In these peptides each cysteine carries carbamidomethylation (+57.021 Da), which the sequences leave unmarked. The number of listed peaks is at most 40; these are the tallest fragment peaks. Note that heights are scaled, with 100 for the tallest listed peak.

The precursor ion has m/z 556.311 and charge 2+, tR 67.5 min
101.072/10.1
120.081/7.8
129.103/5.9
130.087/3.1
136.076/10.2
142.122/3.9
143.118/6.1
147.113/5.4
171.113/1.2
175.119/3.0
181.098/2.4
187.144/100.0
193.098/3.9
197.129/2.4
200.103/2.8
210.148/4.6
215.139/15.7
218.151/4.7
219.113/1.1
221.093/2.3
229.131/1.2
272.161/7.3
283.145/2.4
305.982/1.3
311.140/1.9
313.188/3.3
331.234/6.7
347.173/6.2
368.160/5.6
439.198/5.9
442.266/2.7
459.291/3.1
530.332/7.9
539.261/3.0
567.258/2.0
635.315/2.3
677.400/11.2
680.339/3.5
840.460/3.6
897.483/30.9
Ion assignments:
mz,ion
147.113,y1 +K
218.151,y2 +A
331.234,y3 +L
459.291,y4 +Q
530.332,y5 +A
677.400,y6 +F
840.460,y7 +Y
897.483,y8 +G
215.139,b2 +TL
272.161,b3 +G
129.103,y1-H2O
130.087,y1-NH3
442.266,y4-NH3
197.129,b2-H2O
635.315,b6-H2O
187.144,a2
143.118,LG-CO internal
171.113,LG internal
193.098,GY-CO internal
200.103,AQ internal
219.113,FA internal
221.093,GY internal
283.145,YF-CO internal
311.140,YF internal
313.188,AQL internal
347.173,FAQ internal
368.160,GYF internal
439.198,GYFA internal
101.072,immonium Q
120.081,immonium F
136.076,immonium Y
Best match: TLGYFAQLAK
Certainty: 99%
Other possibilities: -
Calculated mass: 1110.6073 Da
Matched intensity: 92%
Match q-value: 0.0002
Source protein: Glyceraldehyde-3-phosphate dehydrogenase (gapA, Q181T9)
Species: Clostridioides difficile
Precursor neutral mass: 1110.607 Da
Stretches of unproven order: T1-L2

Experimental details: The sample was obtained from Clostridioides difficile 630. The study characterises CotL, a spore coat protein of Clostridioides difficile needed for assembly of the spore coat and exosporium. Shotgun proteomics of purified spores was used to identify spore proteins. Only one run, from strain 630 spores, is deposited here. Recorded for this sample: strain: 630; material: spores; extract: total spore proteins, urea 8 M. Protease used: trypsin. Mass spectrometer: Q Exactive HF. Fragmentation method: HCD.